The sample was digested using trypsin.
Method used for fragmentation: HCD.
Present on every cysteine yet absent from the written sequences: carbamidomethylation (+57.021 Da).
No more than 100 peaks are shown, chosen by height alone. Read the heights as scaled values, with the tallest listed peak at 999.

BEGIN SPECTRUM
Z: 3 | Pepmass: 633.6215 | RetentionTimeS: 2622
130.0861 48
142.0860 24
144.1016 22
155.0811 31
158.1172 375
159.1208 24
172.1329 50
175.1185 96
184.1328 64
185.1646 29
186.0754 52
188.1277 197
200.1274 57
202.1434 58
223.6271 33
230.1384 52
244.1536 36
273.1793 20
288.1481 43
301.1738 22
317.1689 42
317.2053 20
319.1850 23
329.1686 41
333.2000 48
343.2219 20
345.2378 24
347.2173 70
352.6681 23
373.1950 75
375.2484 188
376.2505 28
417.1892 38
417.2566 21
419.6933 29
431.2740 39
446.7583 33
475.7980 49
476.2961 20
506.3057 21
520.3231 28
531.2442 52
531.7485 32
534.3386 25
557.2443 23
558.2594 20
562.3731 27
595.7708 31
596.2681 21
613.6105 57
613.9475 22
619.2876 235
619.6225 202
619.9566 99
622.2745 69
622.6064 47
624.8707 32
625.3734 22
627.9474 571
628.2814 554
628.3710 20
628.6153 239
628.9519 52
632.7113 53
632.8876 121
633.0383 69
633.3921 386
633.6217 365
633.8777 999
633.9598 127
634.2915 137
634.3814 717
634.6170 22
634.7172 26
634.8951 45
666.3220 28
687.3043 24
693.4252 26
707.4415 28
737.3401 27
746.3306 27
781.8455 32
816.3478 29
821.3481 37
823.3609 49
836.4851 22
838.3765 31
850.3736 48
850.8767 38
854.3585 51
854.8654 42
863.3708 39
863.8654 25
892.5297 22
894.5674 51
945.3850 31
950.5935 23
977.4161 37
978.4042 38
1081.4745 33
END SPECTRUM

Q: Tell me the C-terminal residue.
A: That is arginine (R).

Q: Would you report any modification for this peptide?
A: Yes, it bears carbamylation on the N-terminus.

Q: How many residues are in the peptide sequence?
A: 15 residues.

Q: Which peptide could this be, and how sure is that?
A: (+43.01)-RHATAEEVEEEERDR (confident, 99%)

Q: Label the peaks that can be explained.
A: 175.1185 (y1) | 223.6271 (y3 2+) | 288.1481 (y4 2+) | 352.6681 (y5 2+) | 417.1892 (y6 2+) | 419.6933 (b7 2+) | 531.2442 (y8 2+) | 531.7485 (y8 2+ isotope) | 558.2594 (y4-NH3) | 595.7708 (y9 2+) | 596.2681 (y9 2+ isotope) | 627.9474 (p-NH3 3+) | 628.2814 (p-NH3 3+ isotope) | 628.6153 (p-NH3 3+ 2nd isotope) | 628.9519 (p-NH3 3+ 3rd isotope) | 633.6217 (p 3+) | 633.9598 (p 3+ isotope) | 634.2915 (p 3+ 2nd isotope) | 687.3043 (y5-NH3) | 746.3306 (y12 2+) | 781.8455 (y13 2+) | 816.3478 (y6-NH3) | 821.3481 (b7-NH3) | 838.3765 (b7) | 850.3736 (y14 2+) | 850.8767 (y14 2+ isotope) | 854.3585 (b14-NH3 2+) | 854.8654 (b14-NH3 2+ isotope) | 945.3850 (y7-NH3)

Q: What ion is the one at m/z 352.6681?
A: You are looking at y5 2+ at m/z 352.6681, which corresponds to the last 5 residues (EERDR), charge 2+.

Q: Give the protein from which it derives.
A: Ribosome biogenesis protein BRX1 homolog (BRIX1, Q8TDN6), residues 32 to 46.

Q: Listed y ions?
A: y1, y3, y4, y5, y6, y8, y9, y12, y13 and y14.